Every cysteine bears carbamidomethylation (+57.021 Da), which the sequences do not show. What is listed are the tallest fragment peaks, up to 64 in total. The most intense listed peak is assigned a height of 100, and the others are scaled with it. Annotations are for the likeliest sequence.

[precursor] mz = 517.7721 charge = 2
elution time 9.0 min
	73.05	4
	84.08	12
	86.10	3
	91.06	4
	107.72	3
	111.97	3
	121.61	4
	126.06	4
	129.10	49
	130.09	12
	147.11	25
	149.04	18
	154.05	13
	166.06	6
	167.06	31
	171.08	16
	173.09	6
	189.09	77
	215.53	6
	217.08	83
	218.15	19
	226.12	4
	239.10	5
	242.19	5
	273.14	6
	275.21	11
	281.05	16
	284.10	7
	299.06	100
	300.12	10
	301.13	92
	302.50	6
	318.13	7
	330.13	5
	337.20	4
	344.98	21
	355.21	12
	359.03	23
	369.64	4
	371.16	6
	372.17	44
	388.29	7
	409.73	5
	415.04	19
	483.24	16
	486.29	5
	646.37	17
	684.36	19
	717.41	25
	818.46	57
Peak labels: 147.11 = y1; 275.21 = y2; 388.29 = y3; 646.37 = y5; 717.41 = y6; 818.46 = y7; 409.73 = y7++; 217.08 = b2; 318.13 = b3; 129.10 = y1-H2O; 130.09 = y1-NH3; 300.12 = b3-H2O; 371.16 = b4-H2O; 189.09 = a2; 330.13 = internal-AEE; 84.08 = immonium K-NH3; 86.10 = immonium L/I
Proposed peptides:
1. SETAEELKK, 0.99
Modified residues: none; Molecular formula: C43H75N11O18; Calculated mass: 1033.5292 Da; Mass error: +0.5 ppm; Backbone bonds with an ion: 6 of 8; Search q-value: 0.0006; Protein: Apolipoprotein L1 (APOL1, O14791); Location: 365-373; Taxon: Homo sapiens; Neutral mass: 1033.530 Da; Order not fixed by the main ion series: S1-E2

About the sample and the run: The sample analysed here came from Homo sapiens. Plasma proteomics of biologic-naive axial spondyloarthritis patients before and during treatment with the TNF inhibitor adalimumab, sampled at baseline, day 3-5, week 2 and week 14. Patients were classified as responders or non-responders by ASAS20 at week 14 to find markers of treatment effect and response. Conditions of this sample: material: depleted plasma; treatment: adalimumab; clinical group: axial spondyloarthritis, non-responder. The peptides come from proteins digested with trypsin. The measurements were made on Q Exactive HF.